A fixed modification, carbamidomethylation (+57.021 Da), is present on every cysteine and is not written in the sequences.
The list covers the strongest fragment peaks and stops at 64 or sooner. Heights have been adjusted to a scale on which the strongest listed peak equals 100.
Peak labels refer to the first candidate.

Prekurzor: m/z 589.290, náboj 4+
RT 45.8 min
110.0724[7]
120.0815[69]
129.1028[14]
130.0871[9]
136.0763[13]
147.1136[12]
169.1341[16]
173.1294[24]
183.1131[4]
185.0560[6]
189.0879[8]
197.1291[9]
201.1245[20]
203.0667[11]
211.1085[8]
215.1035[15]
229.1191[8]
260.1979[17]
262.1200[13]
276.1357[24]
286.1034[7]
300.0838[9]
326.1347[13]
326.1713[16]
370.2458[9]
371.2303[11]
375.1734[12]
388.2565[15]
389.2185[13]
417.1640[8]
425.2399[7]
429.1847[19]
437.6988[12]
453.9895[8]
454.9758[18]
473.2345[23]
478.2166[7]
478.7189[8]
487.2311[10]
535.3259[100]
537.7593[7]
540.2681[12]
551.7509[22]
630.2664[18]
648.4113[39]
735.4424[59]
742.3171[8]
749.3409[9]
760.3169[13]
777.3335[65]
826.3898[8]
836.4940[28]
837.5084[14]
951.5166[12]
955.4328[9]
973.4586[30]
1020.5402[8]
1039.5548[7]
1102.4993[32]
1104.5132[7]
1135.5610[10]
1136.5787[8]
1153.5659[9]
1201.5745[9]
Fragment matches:
mz,ion
147.1136,y1 +K
260.1979,y2 +L
388.2565,y3 +Q
535.3259,y4 +F
648.4113,y5 +I
735.4424,y6 +S
836.4940,y7 +T
951.5166,y8 +D
262.1200,b2 +FN
630.2664,b6
777.3335,b7 +F
437.6988,b8++ +P
973.4586,b9 +V
487.2311,b9++
1102.4993,b10 +E
551.7509,b10++
1201.5745,b11 +V
1104.5132,b20++
129.1028,y1-H2O
130.0871,y1-NH3
370.2458,y3-H2O
371.2303,y3-NH3
1020.5402,y9-H2O
1135.5610,y10-H2O
429.1847,b8-NH3++
478.7189,b9-NH3++
749.3409,a7
169.1341,internal PV-CO
173.1294,internal SI-CO
183.1131,internal SI-H2O
185.0560,internal DS-H2O
189.0879,internal TS
197.1291,internal PV
201.1245,internal SI
203.0667,internal DS
211.1085,internal VE-H2O
215.1035,internal VD
229.1191,internal VE
276.1357,internal FQ
326.1713,internal PVE
389.2185,internal IFQ
417.1640,internal VDSD
425.2399,internal PVEV
540.2681,internal PVEVD
110.0724,Imm-H
120.0815,Imm-F
Peptide call: FNSSHGFPVEVDSDTSIFQLK (secure, 99%)
Chemical formula: C106H156N26O35
Calculated monoisotopic mass: 2353.1226 Da
Organism: Homo sapiens
Observed mass: 2353.131 Da
Residues whose order the peaks leave open: F1-N2, S3-G6, D12-S13

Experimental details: Source species: Homo sapiens. The peptides result from digestion with trypsin. Ions fragmented via HCD.